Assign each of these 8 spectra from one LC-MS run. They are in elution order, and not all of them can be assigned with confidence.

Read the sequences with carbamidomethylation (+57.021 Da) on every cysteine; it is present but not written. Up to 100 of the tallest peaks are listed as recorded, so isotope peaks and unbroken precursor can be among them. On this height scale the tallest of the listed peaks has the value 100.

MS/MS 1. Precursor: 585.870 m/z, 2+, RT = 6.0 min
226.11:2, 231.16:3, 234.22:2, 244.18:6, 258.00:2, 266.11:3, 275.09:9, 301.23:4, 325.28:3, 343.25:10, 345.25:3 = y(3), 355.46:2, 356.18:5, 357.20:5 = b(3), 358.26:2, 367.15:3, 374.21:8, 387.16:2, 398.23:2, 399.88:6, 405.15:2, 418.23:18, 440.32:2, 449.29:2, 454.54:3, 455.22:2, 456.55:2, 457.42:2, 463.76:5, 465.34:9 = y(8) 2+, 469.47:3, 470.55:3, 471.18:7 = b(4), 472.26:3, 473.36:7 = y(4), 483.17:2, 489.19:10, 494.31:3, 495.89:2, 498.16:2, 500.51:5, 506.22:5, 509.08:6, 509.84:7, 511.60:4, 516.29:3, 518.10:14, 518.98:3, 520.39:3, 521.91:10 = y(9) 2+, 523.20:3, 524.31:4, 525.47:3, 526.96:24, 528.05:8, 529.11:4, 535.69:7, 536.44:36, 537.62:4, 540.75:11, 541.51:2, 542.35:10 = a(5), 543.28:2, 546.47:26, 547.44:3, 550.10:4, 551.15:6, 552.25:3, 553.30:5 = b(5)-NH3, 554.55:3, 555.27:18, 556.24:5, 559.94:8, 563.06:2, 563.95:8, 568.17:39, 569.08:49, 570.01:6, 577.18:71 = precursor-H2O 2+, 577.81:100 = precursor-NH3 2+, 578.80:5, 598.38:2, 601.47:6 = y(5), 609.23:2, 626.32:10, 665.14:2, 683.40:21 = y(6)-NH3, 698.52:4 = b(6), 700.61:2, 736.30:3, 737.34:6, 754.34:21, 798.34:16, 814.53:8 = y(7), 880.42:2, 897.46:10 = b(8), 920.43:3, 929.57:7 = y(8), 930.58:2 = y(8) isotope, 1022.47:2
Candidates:
1. KIDNVKKARV - 99%
Modifications: none | Calculated mass: 1169.7244 Da | Species: Homo sapiens | Specificity: one end was not made by the enzyme | Residues whose order the peaks leave open: R9-V10

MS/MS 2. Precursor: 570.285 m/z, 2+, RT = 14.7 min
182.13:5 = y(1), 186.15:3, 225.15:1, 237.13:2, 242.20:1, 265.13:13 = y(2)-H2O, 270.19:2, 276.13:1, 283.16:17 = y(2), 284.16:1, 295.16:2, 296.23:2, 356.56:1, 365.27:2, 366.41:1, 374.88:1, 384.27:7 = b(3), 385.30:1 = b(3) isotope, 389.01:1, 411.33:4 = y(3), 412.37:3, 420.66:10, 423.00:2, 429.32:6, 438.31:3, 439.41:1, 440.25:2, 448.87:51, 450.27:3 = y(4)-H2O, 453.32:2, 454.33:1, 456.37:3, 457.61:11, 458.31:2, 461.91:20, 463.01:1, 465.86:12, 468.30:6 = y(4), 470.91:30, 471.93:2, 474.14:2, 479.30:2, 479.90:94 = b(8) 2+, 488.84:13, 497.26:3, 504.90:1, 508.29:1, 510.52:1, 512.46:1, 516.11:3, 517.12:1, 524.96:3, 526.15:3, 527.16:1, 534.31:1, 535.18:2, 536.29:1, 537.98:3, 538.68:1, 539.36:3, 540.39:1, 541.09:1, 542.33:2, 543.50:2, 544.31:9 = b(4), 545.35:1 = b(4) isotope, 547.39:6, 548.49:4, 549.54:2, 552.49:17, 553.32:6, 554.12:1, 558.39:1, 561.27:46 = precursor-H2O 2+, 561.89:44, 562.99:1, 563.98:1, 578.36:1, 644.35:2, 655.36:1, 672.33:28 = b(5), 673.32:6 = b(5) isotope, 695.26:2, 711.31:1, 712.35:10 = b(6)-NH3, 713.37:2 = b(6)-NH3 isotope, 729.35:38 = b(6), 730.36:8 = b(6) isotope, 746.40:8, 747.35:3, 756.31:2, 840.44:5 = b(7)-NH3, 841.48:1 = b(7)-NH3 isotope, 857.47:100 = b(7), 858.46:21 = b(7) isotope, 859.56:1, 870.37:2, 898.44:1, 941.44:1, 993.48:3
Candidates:
1. RINCQGKTY - 99%
Modifications: only the fixed ones | Calculated mass: 1138.5553 Da | Species: Homo sapiens | Specificity: one end was not made by the enzyme | Residues whose order the peaks leave open: R1-N3

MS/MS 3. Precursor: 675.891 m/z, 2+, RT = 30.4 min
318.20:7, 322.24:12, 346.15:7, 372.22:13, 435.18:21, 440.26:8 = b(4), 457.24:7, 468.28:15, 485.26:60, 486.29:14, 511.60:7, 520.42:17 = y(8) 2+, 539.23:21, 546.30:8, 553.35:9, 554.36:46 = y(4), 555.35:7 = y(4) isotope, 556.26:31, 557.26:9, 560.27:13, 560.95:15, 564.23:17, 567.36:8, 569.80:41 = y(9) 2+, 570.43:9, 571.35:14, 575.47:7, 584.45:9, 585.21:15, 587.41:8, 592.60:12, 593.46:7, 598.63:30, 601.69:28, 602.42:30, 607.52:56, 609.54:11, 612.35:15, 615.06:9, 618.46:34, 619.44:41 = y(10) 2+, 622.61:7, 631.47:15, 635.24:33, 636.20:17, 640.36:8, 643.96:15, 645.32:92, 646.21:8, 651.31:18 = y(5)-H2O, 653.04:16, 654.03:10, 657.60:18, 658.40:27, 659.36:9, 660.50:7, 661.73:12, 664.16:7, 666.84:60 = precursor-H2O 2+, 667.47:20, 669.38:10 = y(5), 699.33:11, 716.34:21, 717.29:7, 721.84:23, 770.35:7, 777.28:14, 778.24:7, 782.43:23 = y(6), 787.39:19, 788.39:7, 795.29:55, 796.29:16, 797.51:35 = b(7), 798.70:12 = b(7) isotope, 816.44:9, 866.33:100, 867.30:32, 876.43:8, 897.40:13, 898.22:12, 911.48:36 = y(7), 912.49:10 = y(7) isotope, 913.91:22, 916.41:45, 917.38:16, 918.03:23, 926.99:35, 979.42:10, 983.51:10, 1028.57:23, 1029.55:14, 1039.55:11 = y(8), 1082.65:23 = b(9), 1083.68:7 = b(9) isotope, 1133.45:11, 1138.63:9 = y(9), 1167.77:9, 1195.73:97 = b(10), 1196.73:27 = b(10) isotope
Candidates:
1. IVVKELDREIH - 99%
Modifications: none | Calculated mass: 1349.7667 Da | Species: Homo sapiens | Specificity: one end was not made by the enzyme | Residues whose order the peaks leave open: R8-E9

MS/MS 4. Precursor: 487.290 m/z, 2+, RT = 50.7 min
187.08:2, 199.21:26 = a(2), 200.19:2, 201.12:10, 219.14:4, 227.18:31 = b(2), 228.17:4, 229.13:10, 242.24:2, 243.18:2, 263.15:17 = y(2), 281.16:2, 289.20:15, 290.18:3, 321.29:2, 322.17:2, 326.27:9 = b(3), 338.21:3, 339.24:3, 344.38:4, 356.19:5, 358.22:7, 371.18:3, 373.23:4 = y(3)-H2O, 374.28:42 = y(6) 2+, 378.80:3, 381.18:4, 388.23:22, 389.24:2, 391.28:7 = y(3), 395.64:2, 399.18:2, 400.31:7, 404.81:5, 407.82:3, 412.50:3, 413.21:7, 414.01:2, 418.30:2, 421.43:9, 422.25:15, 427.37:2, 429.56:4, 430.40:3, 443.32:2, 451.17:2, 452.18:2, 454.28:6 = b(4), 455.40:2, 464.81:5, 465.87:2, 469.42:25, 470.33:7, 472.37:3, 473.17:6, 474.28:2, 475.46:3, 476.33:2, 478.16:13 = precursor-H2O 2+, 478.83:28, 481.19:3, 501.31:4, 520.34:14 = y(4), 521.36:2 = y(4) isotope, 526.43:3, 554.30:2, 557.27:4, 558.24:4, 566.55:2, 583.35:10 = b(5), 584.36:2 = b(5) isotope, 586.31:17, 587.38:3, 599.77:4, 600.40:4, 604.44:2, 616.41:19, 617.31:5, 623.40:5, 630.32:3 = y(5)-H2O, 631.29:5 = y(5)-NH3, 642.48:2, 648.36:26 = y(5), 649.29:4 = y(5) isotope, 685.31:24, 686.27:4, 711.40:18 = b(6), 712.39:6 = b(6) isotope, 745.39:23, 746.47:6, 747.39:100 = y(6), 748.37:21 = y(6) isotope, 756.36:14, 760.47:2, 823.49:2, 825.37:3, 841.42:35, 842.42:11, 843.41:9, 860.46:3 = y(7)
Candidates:
1. LIVQEKPF - 99%
Modifications: none | Calculated mass: 972.5644 Da | Species: Homo sapiens | Specificity: one end was not made by the enzyme | Residues whose order the peaks leave open: P7-F8

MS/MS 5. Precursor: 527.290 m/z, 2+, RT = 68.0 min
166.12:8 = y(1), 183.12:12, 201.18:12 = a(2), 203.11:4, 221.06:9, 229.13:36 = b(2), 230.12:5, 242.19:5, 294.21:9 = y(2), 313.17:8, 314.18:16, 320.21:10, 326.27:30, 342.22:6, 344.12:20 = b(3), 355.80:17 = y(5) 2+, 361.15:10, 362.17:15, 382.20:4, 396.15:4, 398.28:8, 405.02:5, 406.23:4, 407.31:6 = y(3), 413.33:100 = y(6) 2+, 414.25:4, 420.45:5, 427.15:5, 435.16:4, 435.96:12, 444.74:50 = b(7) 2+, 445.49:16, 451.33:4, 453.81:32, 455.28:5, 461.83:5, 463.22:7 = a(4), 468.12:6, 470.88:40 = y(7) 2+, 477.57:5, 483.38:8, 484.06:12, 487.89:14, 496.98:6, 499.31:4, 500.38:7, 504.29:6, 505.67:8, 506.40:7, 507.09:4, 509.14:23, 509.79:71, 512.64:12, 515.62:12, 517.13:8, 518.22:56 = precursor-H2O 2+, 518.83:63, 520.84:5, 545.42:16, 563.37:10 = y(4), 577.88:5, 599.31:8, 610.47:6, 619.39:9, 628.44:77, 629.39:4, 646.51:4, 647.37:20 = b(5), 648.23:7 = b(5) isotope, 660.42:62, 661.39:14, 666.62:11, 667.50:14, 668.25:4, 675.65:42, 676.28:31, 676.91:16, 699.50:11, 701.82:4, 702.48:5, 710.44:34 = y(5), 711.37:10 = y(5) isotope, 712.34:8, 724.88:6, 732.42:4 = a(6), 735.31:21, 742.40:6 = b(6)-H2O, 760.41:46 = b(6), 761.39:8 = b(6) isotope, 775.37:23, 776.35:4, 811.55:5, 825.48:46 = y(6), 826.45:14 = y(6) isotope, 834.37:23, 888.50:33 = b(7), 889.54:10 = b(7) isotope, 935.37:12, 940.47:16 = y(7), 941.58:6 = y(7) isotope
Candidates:
1. LDDFRIKF - 99%
Modifications: none | Calculated mass: 1052.5655 Da | Species: Homo sapiens | Specificity: one end was not made by the enzyme | Residues whose order the peaks leave open: none

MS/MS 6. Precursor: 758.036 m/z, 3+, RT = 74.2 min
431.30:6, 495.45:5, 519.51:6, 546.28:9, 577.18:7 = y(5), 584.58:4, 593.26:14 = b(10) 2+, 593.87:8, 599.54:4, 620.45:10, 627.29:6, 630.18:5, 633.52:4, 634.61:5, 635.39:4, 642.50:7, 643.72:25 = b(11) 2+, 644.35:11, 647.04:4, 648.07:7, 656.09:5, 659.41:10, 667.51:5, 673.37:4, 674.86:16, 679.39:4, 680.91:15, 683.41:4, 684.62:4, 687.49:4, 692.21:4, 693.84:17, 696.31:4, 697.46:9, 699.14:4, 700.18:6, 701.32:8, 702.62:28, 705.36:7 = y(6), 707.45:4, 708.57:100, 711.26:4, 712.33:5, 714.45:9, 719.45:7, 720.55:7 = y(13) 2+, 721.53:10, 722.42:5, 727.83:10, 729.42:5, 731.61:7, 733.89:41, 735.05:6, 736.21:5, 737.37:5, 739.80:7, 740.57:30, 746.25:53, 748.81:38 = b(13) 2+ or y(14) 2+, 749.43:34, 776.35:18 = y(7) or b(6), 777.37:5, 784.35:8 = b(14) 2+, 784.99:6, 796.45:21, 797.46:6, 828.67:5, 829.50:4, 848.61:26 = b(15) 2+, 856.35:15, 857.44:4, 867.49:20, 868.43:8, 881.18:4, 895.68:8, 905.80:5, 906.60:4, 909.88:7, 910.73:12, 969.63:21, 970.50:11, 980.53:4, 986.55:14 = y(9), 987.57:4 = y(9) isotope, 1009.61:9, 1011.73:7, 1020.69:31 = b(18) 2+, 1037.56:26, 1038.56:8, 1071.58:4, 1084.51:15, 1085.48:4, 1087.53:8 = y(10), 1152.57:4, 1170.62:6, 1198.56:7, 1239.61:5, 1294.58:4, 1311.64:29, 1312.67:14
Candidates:
1. QCMPVCGRPVTPIAQN(+0.98)QTTL - 85%
2. QCMPVCGRPVTPIAQNQ(+0.98)TTL - 10%
Localization is not certain.
Modifications: deamidation on N16 | Calculated mass: 2271.0810 Da | Species: Homo sapiens | Residues whose order the peaks leave open: Q1-G7, R8-V10, P12-A14, N16-T18, T19-L20

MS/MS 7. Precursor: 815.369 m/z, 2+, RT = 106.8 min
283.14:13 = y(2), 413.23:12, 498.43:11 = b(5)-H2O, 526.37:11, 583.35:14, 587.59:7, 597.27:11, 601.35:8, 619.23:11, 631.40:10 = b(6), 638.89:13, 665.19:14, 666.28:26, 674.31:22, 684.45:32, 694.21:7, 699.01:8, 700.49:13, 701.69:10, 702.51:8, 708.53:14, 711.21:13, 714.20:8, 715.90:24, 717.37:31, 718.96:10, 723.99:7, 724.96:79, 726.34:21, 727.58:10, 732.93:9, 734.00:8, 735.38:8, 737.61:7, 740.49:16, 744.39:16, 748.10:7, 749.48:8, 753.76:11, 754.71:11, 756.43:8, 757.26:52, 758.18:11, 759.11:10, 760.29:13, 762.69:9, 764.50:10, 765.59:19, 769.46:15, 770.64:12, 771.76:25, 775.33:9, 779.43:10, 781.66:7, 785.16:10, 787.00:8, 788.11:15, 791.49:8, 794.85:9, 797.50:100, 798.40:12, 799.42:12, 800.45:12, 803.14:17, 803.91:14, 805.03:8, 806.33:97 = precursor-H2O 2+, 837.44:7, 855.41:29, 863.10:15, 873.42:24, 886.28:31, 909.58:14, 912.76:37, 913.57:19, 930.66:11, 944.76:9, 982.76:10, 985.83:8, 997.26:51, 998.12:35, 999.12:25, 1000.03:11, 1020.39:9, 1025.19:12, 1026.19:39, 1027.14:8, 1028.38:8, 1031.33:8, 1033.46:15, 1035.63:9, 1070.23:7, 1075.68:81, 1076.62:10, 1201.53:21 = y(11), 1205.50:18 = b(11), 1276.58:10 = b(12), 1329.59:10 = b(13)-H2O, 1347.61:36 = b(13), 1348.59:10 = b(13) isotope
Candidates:
1. TLTISDVQ(+0.98)CADAATY - 65%
2. anything else - 35%

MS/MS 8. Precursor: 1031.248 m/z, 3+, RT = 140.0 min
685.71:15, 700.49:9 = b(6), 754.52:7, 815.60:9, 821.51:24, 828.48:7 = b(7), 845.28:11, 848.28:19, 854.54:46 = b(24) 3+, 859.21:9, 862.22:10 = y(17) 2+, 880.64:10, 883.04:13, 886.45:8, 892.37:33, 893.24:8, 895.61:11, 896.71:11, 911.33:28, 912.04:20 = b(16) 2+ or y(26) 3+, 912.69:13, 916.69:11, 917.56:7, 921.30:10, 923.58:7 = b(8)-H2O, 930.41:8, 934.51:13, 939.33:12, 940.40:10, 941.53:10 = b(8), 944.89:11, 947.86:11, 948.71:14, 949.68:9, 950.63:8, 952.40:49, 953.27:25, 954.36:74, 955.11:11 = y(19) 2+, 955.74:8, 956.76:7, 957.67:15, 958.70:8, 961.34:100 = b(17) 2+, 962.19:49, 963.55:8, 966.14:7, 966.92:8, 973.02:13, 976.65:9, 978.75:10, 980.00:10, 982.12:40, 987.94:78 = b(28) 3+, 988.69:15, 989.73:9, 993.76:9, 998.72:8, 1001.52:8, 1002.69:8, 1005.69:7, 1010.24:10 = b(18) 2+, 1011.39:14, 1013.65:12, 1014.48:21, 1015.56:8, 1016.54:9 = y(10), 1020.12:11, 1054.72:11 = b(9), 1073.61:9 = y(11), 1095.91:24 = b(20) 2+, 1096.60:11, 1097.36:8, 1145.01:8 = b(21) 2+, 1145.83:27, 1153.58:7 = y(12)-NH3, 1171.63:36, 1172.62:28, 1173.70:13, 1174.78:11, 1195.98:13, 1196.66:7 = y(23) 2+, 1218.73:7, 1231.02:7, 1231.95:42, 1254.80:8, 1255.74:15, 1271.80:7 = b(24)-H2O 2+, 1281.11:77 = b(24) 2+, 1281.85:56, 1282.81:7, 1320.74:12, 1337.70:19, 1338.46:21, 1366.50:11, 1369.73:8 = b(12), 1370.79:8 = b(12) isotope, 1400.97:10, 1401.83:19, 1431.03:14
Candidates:
1. RTTVEIKIIEGEPN(+0.98)LKVPGNVTAVLGETL - 80%
2. RTTVEIKIIEGEPNLKVPGN(+0.98)VTAVLGETL - 10%
Localization is not certain.
Species: Homo sapiens

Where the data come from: The sample was prepared from Homo sapiens. Conditions of this sample: method: Orbitrap Fusion Lumos, chymotrypsin digest, CID. Enzyme: chymotrypsin. Fragmentation = CID. Fragment tolerance: 0.5 m/z.